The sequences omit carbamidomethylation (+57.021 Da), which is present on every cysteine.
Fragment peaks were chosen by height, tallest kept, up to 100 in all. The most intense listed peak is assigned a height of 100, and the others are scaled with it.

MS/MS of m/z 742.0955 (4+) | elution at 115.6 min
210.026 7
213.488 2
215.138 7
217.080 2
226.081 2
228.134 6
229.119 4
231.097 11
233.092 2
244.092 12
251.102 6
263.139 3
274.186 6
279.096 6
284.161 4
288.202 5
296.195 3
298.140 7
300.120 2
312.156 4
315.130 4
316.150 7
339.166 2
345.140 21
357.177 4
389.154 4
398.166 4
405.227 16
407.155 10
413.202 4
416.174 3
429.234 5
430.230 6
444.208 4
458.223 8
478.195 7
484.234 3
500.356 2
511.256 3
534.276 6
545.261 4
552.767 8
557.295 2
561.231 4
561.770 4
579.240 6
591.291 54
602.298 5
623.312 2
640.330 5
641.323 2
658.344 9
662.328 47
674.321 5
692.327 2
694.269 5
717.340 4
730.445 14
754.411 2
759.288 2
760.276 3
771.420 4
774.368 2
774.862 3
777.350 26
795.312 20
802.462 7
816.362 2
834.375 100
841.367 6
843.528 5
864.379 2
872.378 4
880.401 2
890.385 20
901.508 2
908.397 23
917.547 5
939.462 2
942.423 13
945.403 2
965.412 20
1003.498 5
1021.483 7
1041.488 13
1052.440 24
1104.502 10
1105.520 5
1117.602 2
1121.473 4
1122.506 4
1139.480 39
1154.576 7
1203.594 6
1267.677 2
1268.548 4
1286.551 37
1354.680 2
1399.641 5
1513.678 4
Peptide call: YDQATDTILTVTENIFSSMGDAGEMVR selected as M+1 - 0.90
Chemical formula: C125H198N32O47S2 | Matched intensity: 70% | Bond coverage: 22 of 26 | Protein match: Talin-1 (TLN1, Q9Y490) | Residues: 798-824 | Species: Homo sapiens | Precursor neutral mass: 2964.353 Da (M+1 peak)
Annotation:
215.138: int TI
217.080: int TD
228.134: int NI
231.097: int TE
244.092: int DQ
251.102: a2
274.186: y2
279.096: b2
315.130: int DQA
339.166: int ENI-H2O
345.140: int TEN
357.177: int ENI
405.227: y3
407.155: b3
416.174: int DQAT
444.208: int VTEN
458.223: int TENI
478.195: b4
534.276: y4
561.231: b5-H2O
579.240: b5
591.291: y5
662.328: y6
694.269: b6
777.350: y7
795.312: b7
816.362: y8-H2O
834.375: y8
872.378: y16^2
880.401: a8
890.385: b8-H2O
908.397: b8
965.412: y9
1021.483: b9
1052.440: y10
1121.473: y11-H2O
1139.480: y11
1203.594: b11-H2O
1268.548: y12-H2O
1286.551: y12
1399.641: y13
1513.678: y14

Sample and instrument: Material from Homo sapiens was analysed. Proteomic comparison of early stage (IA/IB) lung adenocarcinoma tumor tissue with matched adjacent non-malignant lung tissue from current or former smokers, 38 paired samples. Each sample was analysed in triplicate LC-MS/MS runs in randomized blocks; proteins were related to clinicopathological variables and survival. The sample: material: lung tissue; clinical group: adjacent non-malignant lung tissue; method: nanoLC-MS/MS, Q Exactive Plus, data-dependent, label-free. The digest was prepared with trypsin. The peptide ions were fragmented by HCD.